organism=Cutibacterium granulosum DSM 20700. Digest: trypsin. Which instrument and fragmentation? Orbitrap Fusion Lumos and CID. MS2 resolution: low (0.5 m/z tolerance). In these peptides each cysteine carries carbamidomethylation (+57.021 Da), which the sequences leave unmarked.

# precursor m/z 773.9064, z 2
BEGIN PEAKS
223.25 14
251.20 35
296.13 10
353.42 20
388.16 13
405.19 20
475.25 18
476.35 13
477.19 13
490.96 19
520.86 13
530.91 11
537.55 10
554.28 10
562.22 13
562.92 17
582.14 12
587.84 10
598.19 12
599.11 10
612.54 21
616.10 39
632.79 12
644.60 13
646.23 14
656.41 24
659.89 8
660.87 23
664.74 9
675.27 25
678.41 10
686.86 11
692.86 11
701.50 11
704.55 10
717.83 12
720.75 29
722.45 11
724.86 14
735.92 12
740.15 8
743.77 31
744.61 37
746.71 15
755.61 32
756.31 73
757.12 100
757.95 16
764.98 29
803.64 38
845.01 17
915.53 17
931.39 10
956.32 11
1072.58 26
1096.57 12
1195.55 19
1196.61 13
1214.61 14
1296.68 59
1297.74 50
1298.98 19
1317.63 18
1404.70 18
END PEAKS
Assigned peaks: 475.25: y5, 675.27: y7, 803.64: y8, 931.39: y9, 1195.55: y11, 1296.68: y12, 251.20: b2, 616.10: b5, 744.61: b6, 1072.58: b9, 1214.61: b11, 223.25: a2, 598.19: b5-H2O or y11(2+), 764.98: precursor-H2O(2+), 1297.74: y12 M+1
Rank 1: IHTTYQQTVAATGR
Confidence in the match: almost certain
Calculated monoisotopic mass: 1545.7900 Da
Precursor error: +5.4 ppm
Intensity explained: 33%
Cleavages seen: 7 of 13
From protein: DNA polymerase I (polA, U1FAR7)
Protein positions: 614-627
Taxon: Cutibacterium granulosum
Neutral mass: 1545.798 Da